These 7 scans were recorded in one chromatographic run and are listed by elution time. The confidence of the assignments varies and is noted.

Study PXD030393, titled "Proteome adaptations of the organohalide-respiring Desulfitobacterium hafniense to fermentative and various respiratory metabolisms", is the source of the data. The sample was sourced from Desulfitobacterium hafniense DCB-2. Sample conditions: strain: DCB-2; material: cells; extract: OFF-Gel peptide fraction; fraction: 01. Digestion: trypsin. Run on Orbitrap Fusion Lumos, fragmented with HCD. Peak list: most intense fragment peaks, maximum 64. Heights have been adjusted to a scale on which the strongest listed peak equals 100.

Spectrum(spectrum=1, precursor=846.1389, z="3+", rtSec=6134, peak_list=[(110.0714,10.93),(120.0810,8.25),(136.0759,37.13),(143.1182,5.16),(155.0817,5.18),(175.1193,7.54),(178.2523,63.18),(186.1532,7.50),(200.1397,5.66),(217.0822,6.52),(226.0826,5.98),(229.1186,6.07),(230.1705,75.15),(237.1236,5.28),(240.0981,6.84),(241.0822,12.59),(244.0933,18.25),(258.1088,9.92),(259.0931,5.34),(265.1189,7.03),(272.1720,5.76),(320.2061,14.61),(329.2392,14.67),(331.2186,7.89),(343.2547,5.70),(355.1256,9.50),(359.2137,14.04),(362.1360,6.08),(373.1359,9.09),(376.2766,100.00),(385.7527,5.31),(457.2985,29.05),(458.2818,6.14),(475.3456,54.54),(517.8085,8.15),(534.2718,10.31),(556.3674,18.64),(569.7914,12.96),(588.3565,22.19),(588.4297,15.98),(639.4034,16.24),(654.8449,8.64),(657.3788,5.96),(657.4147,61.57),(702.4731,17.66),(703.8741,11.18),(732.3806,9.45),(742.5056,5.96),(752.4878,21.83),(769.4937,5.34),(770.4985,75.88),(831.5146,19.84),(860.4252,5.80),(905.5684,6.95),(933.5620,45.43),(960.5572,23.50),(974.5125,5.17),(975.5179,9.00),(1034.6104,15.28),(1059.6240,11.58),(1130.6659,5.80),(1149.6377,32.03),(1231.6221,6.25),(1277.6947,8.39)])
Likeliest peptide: (+229.16)-VQVTIYTDQQ(+0.98)AVEENLVK(+229.16) (90%); else (+229.16)-VQVTIYTDQ(+0.98)QAVEENLVK(+229.16) (5%)
The site of the modification is ambiguous.
Mods: a TMT 6/10/11-plex tag on the N-terminus, deamidation on Q10 and a TMT 6/10/11-plex tag on K18; Chemical formula: C107[13C]8H188N24[15N]2O37; Theoretical neutral mass: 2535.3838 Da; Protein's organism: Desulfitobacterium hafniense
Fragment annotation, assuming the first: 376.28 y1+ +K(+229.16), 475.35 y2+ +V, 588.43 y3+ +L, 702.47 y4+ +N, 831.51 y5+ +E, 960.56 y6+ +E, 1059.62 y7+ +V, 1130.67 y8+ +A, 329.24 b1+ +(+229.16)-V, 457.30 b2+ +Q, 556.37 b3+ +V, 657.41 b4+ +T, 770.50 b5+ +I, 933.56 b6+ +Y, 1034.61 b7+ +T, 1149.64 b8+ +D, 1277.69 b9+ +Q, 639.40 b4-H2O+, 752.49 b5-H2O+, 742.51 a5+, 905.57 a6+, 217.08 int. TD, 229.12 int. VE, 237.12 int. YT-CO, 241.08 int. EE-H2O, 244.09 int. DQ, 258.11 int. QQ(+0.98), 259.09 int. EE, 265.12 int. YT, 373.14 int. DQQ(+0.98), 136.08 Imm-Y, 230.17 tag ion

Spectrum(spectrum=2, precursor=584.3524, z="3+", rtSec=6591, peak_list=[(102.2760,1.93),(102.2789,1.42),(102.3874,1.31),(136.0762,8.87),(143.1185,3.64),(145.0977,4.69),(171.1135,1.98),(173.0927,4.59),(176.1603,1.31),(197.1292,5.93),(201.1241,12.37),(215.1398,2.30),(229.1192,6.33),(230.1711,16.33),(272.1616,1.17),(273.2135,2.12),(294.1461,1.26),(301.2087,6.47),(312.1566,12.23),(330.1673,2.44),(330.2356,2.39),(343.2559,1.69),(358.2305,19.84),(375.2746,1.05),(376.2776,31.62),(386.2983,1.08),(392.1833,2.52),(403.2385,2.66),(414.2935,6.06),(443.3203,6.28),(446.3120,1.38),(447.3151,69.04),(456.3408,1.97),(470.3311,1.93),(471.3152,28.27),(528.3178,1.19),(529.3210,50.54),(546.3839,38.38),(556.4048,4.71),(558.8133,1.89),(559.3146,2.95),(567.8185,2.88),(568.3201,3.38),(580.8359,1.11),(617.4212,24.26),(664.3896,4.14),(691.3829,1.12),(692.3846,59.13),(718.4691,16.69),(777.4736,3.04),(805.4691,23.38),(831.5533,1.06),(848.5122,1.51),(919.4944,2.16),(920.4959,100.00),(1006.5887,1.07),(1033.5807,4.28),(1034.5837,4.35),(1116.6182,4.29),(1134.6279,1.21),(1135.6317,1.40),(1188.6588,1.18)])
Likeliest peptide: (+229.16)-ALDYLDITAVAK(+229.16) (99%)
Mods: a TMT 6/10/11-plex tag on the N-terminus and a TMT 6/10/11-plex tag on K12; Chemical formula: C75[13C]8H137N15[15N]2O23; Theoretical neutral mass: 1750.0282 Da; Protein's organism: Desulfitobacterium hafniense; Peptide ends: one end was not made by the enzyme
Fragment annotation: 376.28 y1+ +K(+229.16), 447.32 y2+ +A, 546.38 y3+ +V, 617.42 y4+ +A, 718.47 y5+ +T, 831.55 y6+ +I, 301.21 b1+ +(+229.16)-A, 414.29 b2+ +L, 529.32 b3+ +D, 692.38 b4+ +Y, 805.47 b5+ +L, 920.50 b6+ +D, 1033.58 b7+ +I, 1134.63 b8+ +T, 1116.62 b8-H2O+, 273.21 a1+, 386.30 a2+, 664.39 a4+, 777.47 a5+, 143.12 int. AV-CO, 145.10 int. TA-CO, 171.11 int. AV, 173.09 int. TA, 197.13 int. IT-H2O, 201.12 int. LD-CO, 215.14 int. IT, 229.12 int. LD, 272.16 int. TAV, 312.16 int. DIT-H2O, 330.17 int. DIT, 392.18 int. LDY, 136.08 Imm-Y, 230.17 tag ion, 1034.58 b7+ M+1, 1135.63 b8+ M+1

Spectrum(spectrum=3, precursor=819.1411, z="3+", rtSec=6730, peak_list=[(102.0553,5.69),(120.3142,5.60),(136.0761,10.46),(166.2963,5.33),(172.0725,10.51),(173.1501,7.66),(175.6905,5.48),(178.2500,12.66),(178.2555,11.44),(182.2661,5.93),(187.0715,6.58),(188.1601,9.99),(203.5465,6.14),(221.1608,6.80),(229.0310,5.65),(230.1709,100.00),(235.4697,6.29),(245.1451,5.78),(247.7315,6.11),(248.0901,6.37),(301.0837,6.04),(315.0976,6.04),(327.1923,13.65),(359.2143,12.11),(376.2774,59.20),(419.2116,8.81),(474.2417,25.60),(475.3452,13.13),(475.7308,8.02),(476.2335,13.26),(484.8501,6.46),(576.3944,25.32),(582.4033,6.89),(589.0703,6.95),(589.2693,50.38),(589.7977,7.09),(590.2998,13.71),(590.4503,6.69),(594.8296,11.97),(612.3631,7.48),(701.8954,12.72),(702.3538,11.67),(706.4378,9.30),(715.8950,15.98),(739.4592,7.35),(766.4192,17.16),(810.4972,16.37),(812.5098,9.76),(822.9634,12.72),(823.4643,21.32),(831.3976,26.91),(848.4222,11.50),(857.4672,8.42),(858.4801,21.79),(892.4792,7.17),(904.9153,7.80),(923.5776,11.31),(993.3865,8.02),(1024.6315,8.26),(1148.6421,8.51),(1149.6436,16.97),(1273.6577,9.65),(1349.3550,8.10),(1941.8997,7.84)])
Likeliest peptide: (+229.16)-EDDIEK(+229.16)LETLAYTVK(+229.16) via the M+1 peak (99%)
Mods: a TMT 6/10/11-plex tag on the N-terminus, a TMT 6/10/11-plex tag on K6 and a TMT 6/10/11-plex tag on K15; Chemical formula: C102[13C]12H187N20[15N]3O35; Theoretical neutral mass: 2453.3874 Da; Protein's organism: Desulfitobacterium hafniense
Fragment annotation: 376.28 y1+ +K(+229.16), 475.35 y2+ +V, 576.39 y3+ +T, 739.46 y4+ +Y, 810.50 y5+ +A, 923.58 y6+ +L, 1024.63 y7+ +T, 812.51 y10++ +K(+229.16)LE, 359.21 b1+ +(+229.16)-E, 474.24 b2+ +D, 589.27 b3+ +D, 702.35 b4+ +I, 831.40 b5+ +E, 594.83 b6++ +K(+229.16), 715.90 b8++ +LE, 766.42 b9++ +T, 822.96 b10++ +L, 858.48 b11++ +A, 102.06 Imm-E, 136.08 Imm-Y, 230.17 tag ion, 823.46 b10++ M+1

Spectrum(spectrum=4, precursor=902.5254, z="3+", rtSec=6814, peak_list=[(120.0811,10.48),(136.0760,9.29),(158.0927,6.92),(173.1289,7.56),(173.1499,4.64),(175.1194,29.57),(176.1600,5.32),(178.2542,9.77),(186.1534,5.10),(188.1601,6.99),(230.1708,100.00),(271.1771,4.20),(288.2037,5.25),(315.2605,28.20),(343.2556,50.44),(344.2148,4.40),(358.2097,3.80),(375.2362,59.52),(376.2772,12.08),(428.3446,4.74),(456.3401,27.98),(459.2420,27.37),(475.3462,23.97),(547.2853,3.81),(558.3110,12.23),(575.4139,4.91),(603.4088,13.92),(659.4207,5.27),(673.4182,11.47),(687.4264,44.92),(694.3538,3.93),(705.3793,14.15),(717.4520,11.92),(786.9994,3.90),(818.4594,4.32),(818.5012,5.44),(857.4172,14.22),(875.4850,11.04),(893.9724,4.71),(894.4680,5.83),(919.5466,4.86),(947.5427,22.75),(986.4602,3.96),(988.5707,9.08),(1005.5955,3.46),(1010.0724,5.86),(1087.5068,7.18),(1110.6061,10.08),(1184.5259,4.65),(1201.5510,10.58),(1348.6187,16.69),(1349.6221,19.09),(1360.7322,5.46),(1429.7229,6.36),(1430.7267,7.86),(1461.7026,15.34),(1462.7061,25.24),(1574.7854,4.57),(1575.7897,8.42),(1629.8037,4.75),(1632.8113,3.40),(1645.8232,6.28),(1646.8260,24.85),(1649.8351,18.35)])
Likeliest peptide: (+229.16)-NDVFLGLK(+229.16)PLW(+3.99)SADPDVK(+229.16) (80%)
Fragment annotation: 376.28 y1+ +K(+229.16), 475.35 y2+ +V, 687.43 y4+ +PD, 1360.73 y10+, 344.21 b1+ +(+229.16)-N, 459.24 b2+ +D, 558.31 b3+ +V, 705.38 b4+ +F, 818.46 b5+ +L, 875.49 b6+ +G, 988.57 b7+ +L, 673.42 b8++ +K(+229.16), 1010.07 b14++, 120.08 Imm-F, 230.17 tag ion

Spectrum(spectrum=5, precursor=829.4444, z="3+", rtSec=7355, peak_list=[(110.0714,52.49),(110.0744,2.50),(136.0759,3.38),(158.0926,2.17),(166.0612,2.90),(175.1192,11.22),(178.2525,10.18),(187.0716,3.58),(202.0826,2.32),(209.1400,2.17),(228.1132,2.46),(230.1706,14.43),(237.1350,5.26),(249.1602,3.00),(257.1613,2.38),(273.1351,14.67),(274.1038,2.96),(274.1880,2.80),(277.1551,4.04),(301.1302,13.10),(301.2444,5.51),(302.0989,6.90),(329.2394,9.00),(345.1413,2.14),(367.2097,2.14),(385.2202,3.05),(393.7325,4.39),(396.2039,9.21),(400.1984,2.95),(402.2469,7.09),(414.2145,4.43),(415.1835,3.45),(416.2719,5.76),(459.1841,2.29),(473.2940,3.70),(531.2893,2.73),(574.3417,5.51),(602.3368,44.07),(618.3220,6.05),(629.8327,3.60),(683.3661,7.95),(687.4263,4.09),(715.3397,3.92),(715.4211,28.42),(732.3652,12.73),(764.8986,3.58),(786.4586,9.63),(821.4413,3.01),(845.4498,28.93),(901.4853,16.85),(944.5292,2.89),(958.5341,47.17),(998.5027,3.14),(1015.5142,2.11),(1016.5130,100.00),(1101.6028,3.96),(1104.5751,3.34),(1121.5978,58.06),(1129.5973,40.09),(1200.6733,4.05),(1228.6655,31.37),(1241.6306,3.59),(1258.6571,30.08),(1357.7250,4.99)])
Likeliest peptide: (+229.16)-VSGEIADDLVHYLLNSEQVR (99%)
Mods: a TMT 6/10/11-plex tag on the N-terminus; Chemical formula: C106[13C]4H177N28[15N]O36; Theoretical neutral mass: 2485.3016 Da; Protein's organism: Desulfitobacterium hafniense; Peptide ends: one end was not made by the enzyme
Fragment annotation: 175.12 y1+ +R, 274.19 y2+ +V, 402.25 y3+ +Q, 531.29 y4+ +E, 618.32 y5+ +S, 732.37 y6+ +N, 845.45 y7+ +L, 958.53 y8+ +L, 1121.60 y9+ +Y, 1258.66 y10+ +H, 629.83 y10++, 1357.73 y11+ +V, 329.24 b1+ +(+229.16)-V, 416.27 b2+ +S, 473.29 b3+ +G, 602.34 b4+ +E, 715.42 b5+ +I, 786.46 b6+ +A, 901.49 b7+ +D, 1016.51 b8+ +D, 1129.60 b9+ +L, 1228.67 b10+ +V, 683.37 b11++ +H, 764.90 b12++ +Y, 821.44 b13++ +L, 158.09 y1-NH3+, 257.16 y2-NH3+, 385.22 y3-NH3+, 715.34 y6-NH3+, 1104.58 y9-NH3+, 1241.63 y10-NH3+, 998.50 b8-H2O+, 301.24 a1+, 574.34 a4+, 687.43 a5+, 1101.60 a9+, 1200.67 a10+, 187.07 int. GE, 202.08 int. NS, 209.14 int. VH-CO, 237.14 int. VH, 249.16 int. YL-CO, 273.14 int. HY-CO, 274.10 int. SGE, 277.16 int. YL, 301.13 int. HY, 302.10 int. ADD, 345.14 int. SEQ, 400.20 int. VHY, 414.21 int. HYL, 415.18 int. IADD, 459.18 int. NSEQ, 110.07 Imm-H, 136.08 Imm-Y, 230.17 tag ion

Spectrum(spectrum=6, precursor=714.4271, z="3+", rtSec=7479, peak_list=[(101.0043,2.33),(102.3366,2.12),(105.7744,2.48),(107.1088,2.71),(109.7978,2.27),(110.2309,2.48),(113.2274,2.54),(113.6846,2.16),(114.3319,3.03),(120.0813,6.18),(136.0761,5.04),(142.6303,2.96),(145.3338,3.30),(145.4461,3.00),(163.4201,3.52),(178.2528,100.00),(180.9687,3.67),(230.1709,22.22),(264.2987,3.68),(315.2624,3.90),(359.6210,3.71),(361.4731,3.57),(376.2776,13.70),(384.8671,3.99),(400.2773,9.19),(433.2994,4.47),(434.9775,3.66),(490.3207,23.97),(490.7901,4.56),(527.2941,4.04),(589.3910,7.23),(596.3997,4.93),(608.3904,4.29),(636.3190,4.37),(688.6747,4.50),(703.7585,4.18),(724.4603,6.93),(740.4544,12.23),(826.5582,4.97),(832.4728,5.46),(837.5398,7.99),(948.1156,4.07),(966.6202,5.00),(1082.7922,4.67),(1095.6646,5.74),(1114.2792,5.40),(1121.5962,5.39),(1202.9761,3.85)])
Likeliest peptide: no peptide assigned

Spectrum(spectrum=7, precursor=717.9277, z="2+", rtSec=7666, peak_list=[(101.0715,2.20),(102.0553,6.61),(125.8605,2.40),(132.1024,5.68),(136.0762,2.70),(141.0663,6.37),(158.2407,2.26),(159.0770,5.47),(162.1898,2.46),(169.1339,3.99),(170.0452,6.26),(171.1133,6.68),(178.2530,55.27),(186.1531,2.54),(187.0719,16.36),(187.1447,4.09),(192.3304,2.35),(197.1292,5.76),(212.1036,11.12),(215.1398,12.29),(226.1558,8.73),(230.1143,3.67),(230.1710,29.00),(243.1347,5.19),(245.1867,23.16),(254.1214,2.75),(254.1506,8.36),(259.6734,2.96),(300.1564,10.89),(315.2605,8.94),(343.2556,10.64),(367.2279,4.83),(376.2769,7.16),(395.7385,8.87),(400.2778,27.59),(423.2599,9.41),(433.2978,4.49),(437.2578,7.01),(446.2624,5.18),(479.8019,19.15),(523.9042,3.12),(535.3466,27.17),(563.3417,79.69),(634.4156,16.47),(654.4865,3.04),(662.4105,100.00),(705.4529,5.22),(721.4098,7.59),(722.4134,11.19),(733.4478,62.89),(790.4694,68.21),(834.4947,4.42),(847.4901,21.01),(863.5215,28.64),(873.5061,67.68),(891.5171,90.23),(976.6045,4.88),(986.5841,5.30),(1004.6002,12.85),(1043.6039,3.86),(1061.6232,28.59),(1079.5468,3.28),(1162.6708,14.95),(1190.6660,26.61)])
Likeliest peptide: (+229.16)-IGYVAGTIGELL (99%)
Mods: a TMT 6/10/11-plex tag on the N-terminus; Chemical formula: C64[13C]4H112N13[15N]O19; Theoretical neutral mass: 1433.8333 Da; Protein's organism: Desulfitobacterium hafniense; Peptide ends: one end was not made by the enzyme
Fragment annotation: 132.10 y1+ +L, 245.19 y2+ +L, 343.26 b1+ +(+229.16)-I, 400.28 b2+ +G, 563.34 b3+ +Y, 662.41 b4+ +V, 733.45 b5+ +A, 790.47 b6+ +G, 891.52 b7+ +T, 1004.60 b8+ +I, 1061.62 b9+ +G, 1190.67 b10+ +E, 873.51 b7-H2O+, 986.58 b8-H2O+, 1043.60 b9-H2O+, 315.26 a1+, 535.35 a3+, 634.42 a4+, 705.45 a5+, 863.52 a7+, 976.60 a8+, 1162.67 a10+, 141.07 int. GT-H2O, 159.08 int. GT, 171.11 int. VA, 187.07 int. GE, 187.14 int. TI-CO, 197.13 int. TI-H2O, 212.10 int. AGT-H2O, 215.14 int. TI, 230.11 int. AGT, 243.13 int. EL, 300.16 int. IGE, 102.06 Imm-E, 136.08 Imm-Y, 230.17 tag ion